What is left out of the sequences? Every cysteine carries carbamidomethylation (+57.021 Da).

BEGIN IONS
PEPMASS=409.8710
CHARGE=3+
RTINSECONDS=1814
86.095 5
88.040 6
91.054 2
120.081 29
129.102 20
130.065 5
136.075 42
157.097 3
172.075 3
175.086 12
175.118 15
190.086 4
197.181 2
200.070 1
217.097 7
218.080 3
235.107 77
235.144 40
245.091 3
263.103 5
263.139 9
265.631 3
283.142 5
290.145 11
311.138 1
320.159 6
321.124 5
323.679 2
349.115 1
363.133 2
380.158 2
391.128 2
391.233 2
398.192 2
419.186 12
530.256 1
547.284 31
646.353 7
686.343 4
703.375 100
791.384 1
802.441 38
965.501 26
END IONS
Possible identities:
#1 DFYVGVKEDR, probability 99%
Mass error: -1.6 ppm | Matched intensity: 89% | Bond coverage: 8 of 9 | Protein match: Uncharacterized protein (SMACR_08951, A0A8S8ZRW8) | Location: 417-426 | Precursor neutral mass: 1226.591 Da
Fragment matches: 175.118 is y1; 290.145 is y2; 419.186 is y3; 547.284 is y4; 646.353 is y5; 323.679 is y5^2; 703.375 is y6; 802.441 is y7; 965.501 is y8; 263.103 is b2; 530.256 is y4-17; 265.631 is y4-17^2; 686.343 is y6-17; 245.091 is b2-18; 88.040 is a1; 235.107 is a2; 129.102 is int VG-28; 157.097 is int VG; 235.144 is int YV-28; 263.139 is int YV; 283.142 is int FY-28; 311.138 is int FY; 320.159 is int YVG; 120.081 is immonium F; 136.075 is immonium Y

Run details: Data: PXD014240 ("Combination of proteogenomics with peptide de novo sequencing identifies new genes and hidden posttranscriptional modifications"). Organism: Sordaria macrospora. Sample conditions: strain: R19027 (wild type); genotype: wild type; genome: PRJNA391581; material: mycelium; time: 7 days; medium: BMM liquid medium; method: trypsin digestion, pH 8. Protease used: trypsin.